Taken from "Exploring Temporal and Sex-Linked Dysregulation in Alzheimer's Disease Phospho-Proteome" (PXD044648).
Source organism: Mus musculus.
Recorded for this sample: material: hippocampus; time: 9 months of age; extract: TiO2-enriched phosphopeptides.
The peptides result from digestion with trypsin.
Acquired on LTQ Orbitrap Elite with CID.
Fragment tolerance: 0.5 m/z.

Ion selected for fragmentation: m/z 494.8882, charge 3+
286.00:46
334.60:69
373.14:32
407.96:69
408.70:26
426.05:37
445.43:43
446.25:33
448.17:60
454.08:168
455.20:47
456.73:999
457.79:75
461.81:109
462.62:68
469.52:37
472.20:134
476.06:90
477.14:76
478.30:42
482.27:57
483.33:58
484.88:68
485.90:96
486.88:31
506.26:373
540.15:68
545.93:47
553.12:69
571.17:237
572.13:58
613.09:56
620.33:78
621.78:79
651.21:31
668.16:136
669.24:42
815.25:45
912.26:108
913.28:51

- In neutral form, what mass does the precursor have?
  It comes to 1481.643 Da, via (m/z − 1.00728) × 3.

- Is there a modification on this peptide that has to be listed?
  Yes, the peptide is modified: phosphorylation on S10.

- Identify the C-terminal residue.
  Lysine (K)

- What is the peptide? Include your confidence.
  EQDVVPFQES(+79.97)PK
Confidence: 99%

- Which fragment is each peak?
  b3: 373.14
b4-H2O: 454.08
b4-H2O 13C: 455.20
y7++: 456.73
prec-H3PO4+++: 461.81
b4 or b8++: 472.20
y8++: 506.26
y4: 540.15
b5-H2O: 553.12
b5: 571.17
b5 13C: 572.13
y10++: 613.09
y5: 668.16
y5 13C: 669.24
y7: 912.26
y7 13C: 913.28

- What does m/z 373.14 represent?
  m/z: 373.14 | Ion: b3 | Description: the first 3 residues (EQD), charge 1+

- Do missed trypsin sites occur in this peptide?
  There are none.

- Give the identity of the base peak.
  The peak at m/z 456.73 is the ion y7++, which here means the last 7 residues (PFQESPK), charge 2+.